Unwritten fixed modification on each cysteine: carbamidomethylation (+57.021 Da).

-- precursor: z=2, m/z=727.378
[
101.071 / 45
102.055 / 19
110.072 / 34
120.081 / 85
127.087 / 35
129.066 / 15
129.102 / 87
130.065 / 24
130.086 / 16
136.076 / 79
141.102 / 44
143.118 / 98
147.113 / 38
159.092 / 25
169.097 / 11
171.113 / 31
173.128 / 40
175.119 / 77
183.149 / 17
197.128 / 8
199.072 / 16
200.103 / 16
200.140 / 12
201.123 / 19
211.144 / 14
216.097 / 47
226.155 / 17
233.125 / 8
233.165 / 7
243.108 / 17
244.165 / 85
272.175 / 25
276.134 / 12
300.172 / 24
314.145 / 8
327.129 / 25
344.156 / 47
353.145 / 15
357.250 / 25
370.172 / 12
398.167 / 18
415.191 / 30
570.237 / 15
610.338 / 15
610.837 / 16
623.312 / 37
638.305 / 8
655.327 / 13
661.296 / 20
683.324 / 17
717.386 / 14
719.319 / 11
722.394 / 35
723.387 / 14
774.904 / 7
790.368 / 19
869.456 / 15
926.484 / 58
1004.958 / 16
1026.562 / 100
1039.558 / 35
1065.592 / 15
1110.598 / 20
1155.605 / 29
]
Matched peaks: 147.11 is y1+, 244.17 is y2+, 357.25 is y3+, 722.39 is y6+, 869.46 is y7+, 926.48 is y8+, 1039.56 is y9+, 1110.60 is y10+, 216.10 is b2+, 344.16 is b3+, 415.19 is b4+, 129.10 is y1-H2O+, 130.09 is y1-NH3+, 226.16 is y2-H2O+, 199.07 is b2-NH3+, 327.13 is b3-NH3+, 398.17 is b4-NH3+, 276.13 is internal-GFA, 314.15 is internal-NQA, 101.07 is imm Q, 120.08 is imm F, 136.08 is imm Y
Sequences that fit:
1. TNQALGFAMYLPK, 99%
Formula: C67H104N16O18S
Bonds covered: 9 of 12
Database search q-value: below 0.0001
Protein: AAA+ ATPase domain-containing protein (DPMN_169694, A0A9D4DVQ0)
Residues: 595-607
Taxon: Dreissena polymorpha
Neutral mass: 1452.741 Da
Residues whose order the peaks leave open: T1-N2, A8-Y10

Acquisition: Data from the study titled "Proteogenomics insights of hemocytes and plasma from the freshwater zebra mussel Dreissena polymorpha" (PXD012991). This one is from Dreissena polymorpha. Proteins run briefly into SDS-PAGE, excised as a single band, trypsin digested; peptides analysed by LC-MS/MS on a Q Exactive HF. Peptides were produced with trypsin as the protease.